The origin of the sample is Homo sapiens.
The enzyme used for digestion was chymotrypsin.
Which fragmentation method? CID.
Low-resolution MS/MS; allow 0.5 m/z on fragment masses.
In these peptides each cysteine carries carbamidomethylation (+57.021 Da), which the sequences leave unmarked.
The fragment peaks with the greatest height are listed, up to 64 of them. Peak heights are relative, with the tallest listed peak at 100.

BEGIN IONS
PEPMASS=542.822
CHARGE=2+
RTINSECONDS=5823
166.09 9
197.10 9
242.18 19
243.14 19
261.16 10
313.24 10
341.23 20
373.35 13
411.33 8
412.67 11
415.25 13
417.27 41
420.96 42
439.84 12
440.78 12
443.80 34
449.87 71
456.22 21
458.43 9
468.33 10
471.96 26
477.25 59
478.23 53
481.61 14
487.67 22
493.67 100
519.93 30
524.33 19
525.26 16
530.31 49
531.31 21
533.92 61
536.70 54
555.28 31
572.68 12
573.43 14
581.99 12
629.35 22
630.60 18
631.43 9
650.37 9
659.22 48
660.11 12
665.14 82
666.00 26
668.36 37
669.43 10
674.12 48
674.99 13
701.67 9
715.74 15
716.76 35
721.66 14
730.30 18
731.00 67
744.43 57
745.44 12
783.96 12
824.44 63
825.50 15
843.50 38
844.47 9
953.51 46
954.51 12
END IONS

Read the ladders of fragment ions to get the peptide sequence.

Precursor at m/z 542.822 and 2+, hence neutral mass 1083.629 Da.

Reading from the C-terminal end, the y series starts at water plus a proton (19.018):
y2 261.16: +242.14 = possibly E + L/I, or K/Q + N (order not shown)
y3 417.27: +156.11 = R
y4 530.31: +113.04 = L/I
y5 629.35: +99.04 = V
y6 744.43: +115.08 = D
y7 843.50: +99.07 = V
MH+ - last y ion: 241.14 = possibly K/Q + L/I (order not shown)

In the b series, reading runs from the N-terminus and begins at a proton (1.007):
b ion 242.18: +241.17 = possibly K/Q + L/I (order not shown)
b ion 341.23: +99.05 = V
b ion 456.22: +114.99 = D
b ion 555.28: +99.06 = V
b ion 668.36: +113.08 = L/I
b ion 824.44: +156.08 = R
b ion 953.51: +129.07 = E
Taking water and the last b ion from MH+ leaves 113.12 = L/I

The steps fix [gap 241.17]VDVLREL, where a mass stands for residues that they leave open. L = Leu or Ile.

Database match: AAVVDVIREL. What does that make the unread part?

AAV weighs 241.143, for the gap of 241.17.
Whole peptide: calculated 1083.629 Da, measured 1083.629.

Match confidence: very strong, 99%
Labelled peaks: b3 at 242.18; y2 at 261.16; a4 at 313.24; b4 at 341.23; y3 at 417.27; b5 at 456.22; y8^2+ at 471.96; b9^2+ at 477.25; y4 at 530.31; y4 isotope at 531.31; parent-H2O^2+ at 533.92; b6 at 555.28; y5 at 629.35; b7-H2O at 650.37; b7 at 668.36; b7 isotope at 669.43; y6 at 744.43; y6 isotope at 745.44; b8 at 824.44; y7 at 843.50; y7 isotope at 844.47; b9 at 953.51; b9 isotope at 954.51